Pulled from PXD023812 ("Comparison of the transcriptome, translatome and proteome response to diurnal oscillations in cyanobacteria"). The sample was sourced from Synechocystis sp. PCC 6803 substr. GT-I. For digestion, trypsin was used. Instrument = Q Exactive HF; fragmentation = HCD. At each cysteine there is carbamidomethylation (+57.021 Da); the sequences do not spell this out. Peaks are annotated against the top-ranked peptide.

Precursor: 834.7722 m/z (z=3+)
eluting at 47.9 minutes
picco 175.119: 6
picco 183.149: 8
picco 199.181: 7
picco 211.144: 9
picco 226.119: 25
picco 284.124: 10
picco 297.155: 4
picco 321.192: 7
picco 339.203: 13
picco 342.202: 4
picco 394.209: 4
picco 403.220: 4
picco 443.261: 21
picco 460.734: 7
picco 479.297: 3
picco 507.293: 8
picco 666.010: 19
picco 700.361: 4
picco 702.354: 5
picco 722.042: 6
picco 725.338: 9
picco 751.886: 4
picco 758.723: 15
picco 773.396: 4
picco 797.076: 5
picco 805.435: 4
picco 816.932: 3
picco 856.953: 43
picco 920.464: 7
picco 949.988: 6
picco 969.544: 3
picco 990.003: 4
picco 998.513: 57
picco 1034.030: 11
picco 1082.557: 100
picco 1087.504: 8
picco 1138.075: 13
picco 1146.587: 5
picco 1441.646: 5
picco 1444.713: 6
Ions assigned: y1 = 175.119, a2 = 183.149, b2 = 211.144, internal-PQ = 226.119, internal-PGE = 284.124, internal-QPA = 297.155, b3-18 = 321.192, b3 = 339.203, internal-PQPA = 394.209, y6^2+ = 403.220, y7^2+ = 460.734, a5 = 479.297, b5 = 507.293, y12^2+ = 702.354, y20^3+ = 722.042, y13^2+ = 751.886, y22^3+ = 797.076, y6 = 805.435, y15^2+ = 856.953, y7 = 920.464, y17^2+ = 949.988, y18-17^2+ = 990.003, y18^2+ = 998.513, y19^2+ = 1034.030, y20^2+ = 1082.557, y21-17^2+ = 1138.075, y21^2+ = 1146.587
Likeliest peptide: LPQPAPGEPLVSPLADDRMETIR
ID confidence: near certain, 99%
Could also be: n/a
Calculated monoisotopic mass: 2501.2948 Da
Precursor mass error: -0.0 ppm
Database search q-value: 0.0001
Protein match: Slr0971 protein (slr0971, P72863)
Taxon: Synechocystis sp.
Neutral mass: 2501.295 Da
Residues whose order the peaks leave open: G7-E8, P9-L10, S12-D16, R18-I22
Likely interfering peptide: LIDYDQFCGIPQAK [z=2] - b3 = 342.202, y4 = 443.261, y7 = 773.396, y12 = 1441.646